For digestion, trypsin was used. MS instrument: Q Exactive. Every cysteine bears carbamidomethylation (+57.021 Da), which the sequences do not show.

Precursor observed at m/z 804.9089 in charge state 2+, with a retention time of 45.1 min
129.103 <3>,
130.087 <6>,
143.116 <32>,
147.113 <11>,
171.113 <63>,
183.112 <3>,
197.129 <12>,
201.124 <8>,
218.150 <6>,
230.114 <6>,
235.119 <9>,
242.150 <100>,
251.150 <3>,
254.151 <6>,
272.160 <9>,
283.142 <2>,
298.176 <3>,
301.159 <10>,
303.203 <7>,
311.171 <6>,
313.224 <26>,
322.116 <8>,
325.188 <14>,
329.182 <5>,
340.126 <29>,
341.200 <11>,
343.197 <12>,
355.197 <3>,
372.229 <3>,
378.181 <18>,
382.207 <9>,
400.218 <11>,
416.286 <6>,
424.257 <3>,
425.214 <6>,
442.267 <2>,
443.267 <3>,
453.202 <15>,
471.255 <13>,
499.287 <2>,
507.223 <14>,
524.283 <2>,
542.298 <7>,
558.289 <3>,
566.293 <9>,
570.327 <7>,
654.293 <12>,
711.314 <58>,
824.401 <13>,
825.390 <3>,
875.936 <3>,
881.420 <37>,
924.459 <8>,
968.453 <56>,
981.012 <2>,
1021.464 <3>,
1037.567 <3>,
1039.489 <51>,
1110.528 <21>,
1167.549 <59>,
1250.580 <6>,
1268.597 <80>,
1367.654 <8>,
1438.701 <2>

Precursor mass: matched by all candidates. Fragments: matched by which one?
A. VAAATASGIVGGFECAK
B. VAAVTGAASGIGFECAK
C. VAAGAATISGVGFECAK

Result: B, VAAVTGAASGIGFECAK. Count of matched b and y ions: 10 for A, 20 for B and 11 for C.

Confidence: very high
Interpreted peaks: y1 at 147.113, y2 at 218.150, y3 at 378.181, y4 at 507.223, y5 at 654.293, y6 at 711.314, y7 at 824.401, y8 at 881.420, y9 at 968.453, y10 at 1039.489, y11 at 1110.528, y12 at 1167.549, y13 at 1268.597, y14 at 1367.654, y15 at 1438.701, b2 at 171.113, b3 at 242.150, b5 at 442.267, b6 at 499.287, b7 at 570.327, y1-H2O at 129.103, y1-NH3 at 130.087, y2-NH3 at 201.124, y13-H2O at 1250.580, b5-H2O at 424.257, a2 at 143.116, internal TGA at 230.114, internal AVT-H2O at 254.151, internal AVT at 272.160, internal AVTG at 329.182, internal AAVT at 343.197
Further peaks fit a co-eluting peptide: SDHIIPHFQNDAGHNAIEIGVK, 3+, precursor 804.74. Ions: y3 at 303.203, b3 at 340.126, y4 at 416.286, b5 at 566.293